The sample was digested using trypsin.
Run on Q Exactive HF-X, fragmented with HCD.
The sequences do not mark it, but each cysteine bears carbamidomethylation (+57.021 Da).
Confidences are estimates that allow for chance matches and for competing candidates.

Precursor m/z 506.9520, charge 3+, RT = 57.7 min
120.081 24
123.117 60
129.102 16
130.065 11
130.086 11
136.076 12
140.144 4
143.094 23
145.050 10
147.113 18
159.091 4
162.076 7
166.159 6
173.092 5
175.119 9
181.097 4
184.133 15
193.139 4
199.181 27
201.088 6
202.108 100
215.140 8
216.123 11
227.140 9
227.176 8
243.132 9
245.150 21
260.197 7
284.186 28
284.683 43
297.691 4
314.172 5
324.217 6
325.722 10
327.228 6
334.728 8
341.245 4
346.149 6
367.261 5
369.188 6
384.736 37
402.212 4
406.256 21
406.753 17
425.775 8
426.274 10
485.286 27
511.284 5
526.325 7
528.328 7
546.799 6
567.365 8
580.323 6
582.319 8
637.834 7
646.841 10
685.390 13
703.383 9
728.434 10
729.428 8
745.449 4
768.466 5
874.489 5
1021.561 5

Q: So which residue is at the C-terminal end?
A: Lysine [K].

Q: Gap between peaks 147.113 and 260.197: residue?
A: The residue mass of leucine or isoleucine (L/I) is 113.084, which matches the gap of 113.084.

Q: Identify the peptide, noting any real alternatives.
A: ILEAAFEKDEIIK (0.99)

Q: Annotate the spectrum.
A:
199.181,a2
120.081,immonium F
147.113,y1
129.102,y1-H2O
130.086,y1-NH3
646.841,y11^2
703.383,y12^2
582.319,y10^2
227.176,b2
260.197,y2
637.834,y11-H2O^2
546.799,y9^2
874.489,y7
1021.561,y8
511.284,y8^2
745.449,y6